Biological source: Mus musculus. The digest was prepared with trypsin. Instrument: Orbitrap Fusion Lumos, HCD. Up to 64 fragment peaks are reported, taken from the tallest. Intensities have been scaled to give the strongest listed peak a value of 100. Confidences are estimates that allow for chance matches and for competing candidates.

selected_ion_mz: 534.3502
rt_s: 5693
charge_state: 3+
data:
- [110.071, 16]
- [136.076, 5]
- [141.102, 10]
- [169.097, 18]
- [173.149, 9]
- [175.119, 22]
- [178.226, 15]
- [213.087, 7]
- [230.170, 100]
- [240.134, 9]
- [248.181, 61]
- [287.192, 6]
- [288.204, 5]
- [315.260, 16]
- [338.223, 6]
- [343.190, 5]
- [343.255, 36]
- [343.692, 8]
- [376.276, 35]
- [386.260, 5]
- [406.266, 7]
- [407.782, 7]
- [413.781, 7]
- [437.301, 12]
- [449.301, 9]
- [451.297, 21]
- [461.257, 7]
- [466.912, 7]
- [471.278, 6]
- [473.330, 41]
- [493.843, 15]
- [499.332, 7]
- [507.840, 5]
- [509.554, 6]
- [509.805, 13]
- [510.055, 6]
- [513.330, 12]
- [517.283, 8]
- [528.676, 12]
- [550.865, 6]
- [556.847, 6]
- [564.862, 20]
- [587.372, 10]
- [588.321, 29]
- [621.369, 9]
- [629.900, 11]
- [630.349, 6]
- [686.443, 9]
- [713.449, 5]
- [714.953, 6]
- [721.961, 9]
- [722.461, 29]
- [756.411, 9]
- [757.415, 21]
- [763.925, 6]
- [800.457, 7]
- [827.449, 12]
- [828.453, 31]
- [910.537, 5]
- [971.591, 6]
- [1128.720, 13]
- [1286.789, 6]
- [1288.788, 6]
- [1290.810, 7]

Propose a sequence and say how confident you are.
#1 [TMT6plex]-IK[TMT6plex]NSLNPK[TMT6plex], probability 99%

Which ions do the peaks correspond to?
230.170 whole tag; 315.260 a1; 343.255 b1; 376.276 y1; 407.782 b3^2; 451.297 b4^2; 473.330 y2; 499.332 b5-NH3^2; 507.840 b5^2; 528.676 prec-NH3^3; 564.862 b6^2; 587.372 y3; 629.900 y7^2; 1128.720 b6

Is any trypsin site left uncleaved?
Number missed: 1, directly after K2.

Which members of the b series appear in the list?
b1, b3, b4, b5 and b6.

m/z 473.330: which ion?
m/z 473.330 is identified as y2, representing the last 2 residues (PK), charge 1+.

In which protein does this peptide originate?
Copine-3 (Cpne3, Q8BT60), residues 51 to 58.